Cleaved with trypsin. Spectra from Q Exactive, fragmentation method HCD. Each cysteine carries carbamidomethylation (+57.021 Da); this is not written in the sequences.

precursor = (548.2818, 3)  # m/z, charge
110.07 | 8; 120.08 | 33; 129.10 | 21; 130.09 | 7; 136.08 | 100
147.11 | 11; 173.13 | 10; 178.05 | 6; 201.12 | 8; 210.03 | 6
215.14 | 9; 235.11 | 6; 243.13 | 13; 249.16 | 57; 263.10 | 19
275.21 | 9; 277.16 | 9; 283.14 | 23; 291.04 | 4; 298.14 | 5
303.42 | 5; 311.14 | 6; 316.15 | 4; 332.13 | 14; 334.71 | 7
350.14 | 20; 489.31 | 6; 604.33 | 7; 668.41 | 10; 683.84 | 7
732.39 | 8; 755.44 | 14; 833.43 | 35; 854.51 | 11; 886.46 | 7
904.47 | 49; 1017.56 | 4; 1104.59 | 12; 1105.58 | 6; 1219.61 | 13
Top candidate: IYFDSLATQDDVKK (99%)
PTMs: none
Elemental formula: C74H115N17O25
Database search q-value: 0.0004
Observed mass: 1641.824 Da
Fragment annotation:
y1 147.11
y2 275.21
y4 489.31
y5 604.33
y6 732.39
y7 833.43
y8 904.47
y9 1017.56
y10 1104.59
y11 1219.61
y12++ 683.84
b2 277.16
y1-H2O 129.10
y1-NH3 130.09
y8-H2O 886.46
a2 249.16
internal SL-CO 173.13
internal SL 201.12
internal FD-CO 235.11
internal FD 263.10
internal DSL-H2O 298.14
internal DSL 316.15
internal FDS-H2O 332.13
internal FDS 350.14
imm. F 120.08
imm. Y 136.08